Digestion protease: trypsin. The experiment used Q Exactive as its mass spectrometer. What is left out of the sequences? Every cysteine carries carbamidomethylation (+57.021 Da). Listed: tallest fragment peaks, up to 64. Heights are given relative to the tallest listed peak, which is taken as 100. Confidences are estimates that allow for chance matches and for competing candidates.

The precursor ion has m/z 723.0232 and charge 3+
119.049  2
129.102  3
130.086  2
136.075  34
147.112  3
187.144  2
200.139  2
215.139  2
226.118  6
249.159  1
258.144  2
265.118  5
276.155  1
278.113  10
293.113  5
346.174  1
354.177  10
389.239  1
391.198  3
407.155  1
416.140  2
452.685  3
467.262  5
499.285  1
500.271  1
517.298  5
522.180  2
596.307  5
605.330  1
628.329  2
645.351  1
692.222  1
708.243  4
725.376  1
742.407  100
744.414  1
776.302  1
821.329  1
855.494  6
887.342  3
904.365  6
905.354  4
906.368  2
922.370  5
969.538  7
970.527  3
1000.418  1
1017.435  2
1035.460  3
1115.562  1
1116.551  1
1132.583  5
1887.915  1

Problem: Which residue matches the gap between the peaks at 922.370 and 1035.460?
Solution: Difference 113.090, in line with leucine or isoleucine (L/I) (residue mass 113.084).

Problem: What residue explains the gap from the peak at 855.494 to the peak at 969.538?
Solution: The two peaks differ by 114.044; this matches asparagine (N), residue mass 114.043.

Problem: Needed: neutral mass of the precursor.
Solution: Subtract 1.00728 from the m/z and multiply the result by 3: 2166.048 Da.

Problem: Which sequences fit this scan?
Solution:
#1 YENDGELTLYNIPQQLEK (99%)

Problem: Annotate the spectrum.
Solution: y1 = 147.112, y2 = 276.155, y3 = 389.239, y4 = 517.298, y5 = 645.351, y6 = 742.407, y7 = 855.494, y8 = 969.538, y9 = 1132.583, b2 = 293.113, b3 = 407.155, b4 = 522.180, b6 = 708.243, b7 = 821.329, b8 = 922.370, b9 = 1035.460, y1-H2O = 129.102, y1-NH3 = 130.086, y2-H2O = 258.144, y4-H2O = 499.285, y4-NH3 = 500.271, y5-NH3 = 628.329, y6-NH3 = 725.376, y9-NH3 = 1115.562, b8-H2O = 904.365, b8-NH3 = 905.354, a2 = 265.118, int LT-CO = 187.144, int LT = 215.139, int PQ = 226.118, int YN = 278.113, int PQQ = 354.177, int LYN = 391.198, int ENDG = 416.140, int IPQQ = 467.262, int PQQLE = 596.307, imm(Y) = 136.075

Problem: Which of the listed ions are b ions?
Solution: b2, b3, b4, b6, b7, b8 and b9.

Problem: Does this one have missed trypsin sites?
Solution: No, none.

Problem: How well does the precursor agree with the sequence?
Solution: The computed m/z is 723.0233; the error is therefore -0.1 ppm.

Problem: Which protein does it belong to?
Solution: MIP05510p (CG12973, Q9VP43), residues 267 to 284.